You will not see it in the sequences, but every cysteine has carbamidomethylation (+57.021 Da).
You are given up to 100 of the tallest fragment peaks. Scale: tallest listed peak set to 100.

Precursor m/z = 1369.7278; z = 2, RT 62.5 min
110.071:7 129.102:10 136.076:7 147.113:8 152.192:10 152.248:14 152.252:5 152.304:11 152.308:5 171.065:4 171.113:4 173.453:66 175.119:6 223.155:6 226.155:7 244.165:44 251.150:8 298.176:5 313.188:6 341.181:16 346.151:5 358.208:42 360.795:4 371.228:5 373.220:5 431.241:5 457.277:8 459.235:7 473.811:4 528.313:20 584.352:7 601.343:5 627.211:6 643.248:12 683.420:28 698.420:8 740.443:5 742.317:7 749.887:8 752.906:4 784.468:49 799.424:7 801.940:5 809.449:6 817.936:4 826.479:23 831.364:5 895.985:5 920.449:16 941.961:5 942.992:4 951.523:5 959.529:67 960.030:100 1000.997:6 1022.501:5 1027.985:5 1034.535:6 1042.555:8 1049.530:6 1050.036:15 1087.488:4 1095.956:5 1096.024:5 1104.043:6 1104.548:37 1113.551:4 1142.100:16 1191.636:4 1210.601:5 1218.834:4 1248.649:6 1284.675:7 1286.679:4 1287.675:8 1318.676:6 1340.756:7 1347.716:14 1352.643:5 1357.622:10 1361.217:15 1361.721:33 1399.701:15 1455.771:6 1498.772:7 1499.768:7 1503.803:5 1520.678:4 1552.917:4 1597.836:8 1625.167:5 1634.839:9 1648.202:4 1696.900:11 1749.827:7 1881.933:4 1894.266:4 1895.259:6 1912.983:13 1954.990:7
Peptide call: RVNTIVTPGCSVDVVVTDQGIAVNPK
Probability: 99%
Error: -0.8 ppm
Explained intensity: 40%
Protein match: Citrate lyase alpha chain (citF, A0AA86DYS8)
Residues: 414-439
Organism: Sulfurospirillum multivorans
Precursor neutral mass: 2737.441 Da
Residues the ladder does not order: R1-I5, P8-V12, T17-D18
Peak assignments:
129.102,y1-H2O
147.113,y1
226.155,y2-H2O
244.165,y2
298.176,int(VTP)
341.181,y3-NH3
358.208,y3
457.277,y4
528.313,y5
584.352,b5
683.420,b6
698.420,y7
749.887,b14(2+)
784.468,b7
799.424,b15(2+)
809.449,y8-NH3
826.479,y8
1042.555,y10
1049.530,b20(2+)
1050.036,b20(2+) iso1
1284.675,b12
1287.675,b25-H2O(2+)
1361.217,p-NH3(2+)
1361.721,p-NH3(2+) iso1
1399.701,b13
1498.772,b14
1499.768,b14 iso1
1597.836,b15
1696.900,b16
1912.983,b18
1954.990,y19

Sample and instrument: The study's record names Sulfurospirillum multivorans and Sulfurospirillum cavolei NBRC 109482. Recorded for this sample: material: cells; extract: crude extract, short SDS gel cleanup. Proteins were subjected to digestion with trypsin. Instrument: Orbitrap Fusion (fragmentation by HCD).